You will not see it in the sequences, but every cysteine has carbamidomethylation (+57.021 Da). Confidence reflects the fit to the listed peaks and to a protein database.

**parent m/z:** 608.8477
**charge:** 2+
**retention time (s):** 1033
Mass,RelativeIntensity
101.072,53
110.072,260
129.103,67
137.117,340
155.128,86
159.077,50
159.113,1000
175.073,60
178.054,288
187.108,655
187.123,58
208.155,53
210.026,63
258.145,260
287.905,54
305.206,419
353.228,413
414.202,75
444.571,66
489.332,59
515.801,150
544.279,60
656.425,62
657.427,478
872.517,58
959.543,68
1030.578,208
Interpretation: SVASSQPAK[Label:13C(6)15N(2)]PTK[Label:13C(6)15N(2)] (almost certain)
Modifications: a heavy SILAC label on K9 and a heavy SILAC label on K12
Precursor mass error: +1.2 ppm
Share of listed intensity explained: 82%
Protein: Tight junction protein 1 (TJP1, Q07157)
Protein positions: 175-186
Neutral mass: 1215.681 Da
Residues the ladder does not order: S1-V2, S5-Q6, P7-A8, P10-T11
Annotated peaks: 101.072 (immonium Q), 137.117 (y1-H2O), 155.128 (y1), 159.077 (internal-AS), 159.113 (a2), 175.073 (internal-SS), 187.108 (b2), 208.155 (internal-AK[Label:13C(6)15N(2)]), 258.145 (b3), 305.206 (internal-PAK[Label:13C(6)15N(2)]), 353.228 (y3), 414.202 (b5-H2O), 489.332 (y4), 515.801 (y10(2+)), 657.427 (y6), 872.517 (y8), 959.543 (y9), 1030.578 (y10)

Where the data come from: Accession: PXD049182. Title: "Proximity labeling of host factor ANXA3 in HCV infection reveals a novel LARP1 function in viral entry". Conditions of this sample: organism: Homo sapiens; hepatitis C virus; strain: Huh7.5; material: cell lysate streptavidin pull-down; extract: biotinylated proteins, streptavidin enrichment, in-gel trypsin digest. The proteins underwent trypsin digestion. These are HCD spectra acquired on Q Exactive.